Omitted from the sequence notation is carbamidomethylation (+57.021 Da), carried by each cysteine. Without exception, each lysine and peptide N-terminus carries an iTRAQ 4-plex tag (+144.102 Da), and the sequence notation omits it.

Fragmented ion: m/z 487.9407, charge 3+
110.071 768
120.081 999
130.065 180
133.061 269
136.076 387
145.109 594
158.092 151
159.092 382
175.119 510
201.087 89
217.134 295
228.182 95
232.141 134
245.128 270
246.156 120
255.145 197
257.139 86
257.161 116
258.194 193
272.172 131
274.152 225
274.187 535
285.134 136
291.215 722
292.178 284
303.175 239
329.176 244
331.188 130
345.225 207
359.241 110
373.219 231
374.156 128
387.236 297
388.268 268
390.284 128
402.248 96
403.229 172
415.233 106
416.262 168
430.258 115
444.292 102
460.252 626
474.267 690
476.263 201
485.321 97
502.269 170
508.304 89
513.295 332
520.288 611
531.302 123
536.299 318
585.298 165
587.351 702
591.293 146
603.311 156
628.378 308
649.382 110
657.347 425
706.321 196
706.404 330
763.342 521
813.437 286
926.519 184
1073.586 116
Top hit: FPFLGVHFTPR (0.99)
Formula: C70[13C]3H104N17[15N]O14
Monoisotopic mass: 1460.8050 Da
Precursor error: -3.3 ppm
Intensity explained: 38%
Species: Mus musculus
Observed mass: 1460.800 Da
Residues the ladder does not order: none
Fragment matches: 110.07 immonium H | 120.08 immonium F | 145.11 cleaved tag | 158.09 y1-NH3+ | 175.12 y1+ | 255.15 y2-NH3+ | 272.17 y2+ | 292.18 b1+ | 329.18 y5++ | 373.22 y3+ | 415.23 internal PFLG | 508.30 a3+ | 520.29 y4+ | 536.30 b3+ | 649.38 b4+ | 657.35 y5+ | 706.40 b5+ | 813.44 y7+ | 926.52 y8+ | 1073.59 y9+

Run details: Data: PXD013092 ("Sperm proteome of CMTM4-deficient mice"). The material is from Mus musculus. The sample: material: sperm; itraq mix: Cmtm4 knockout and wild type. Enzyme: trypsin. The mass spectrometer was Q Exactive.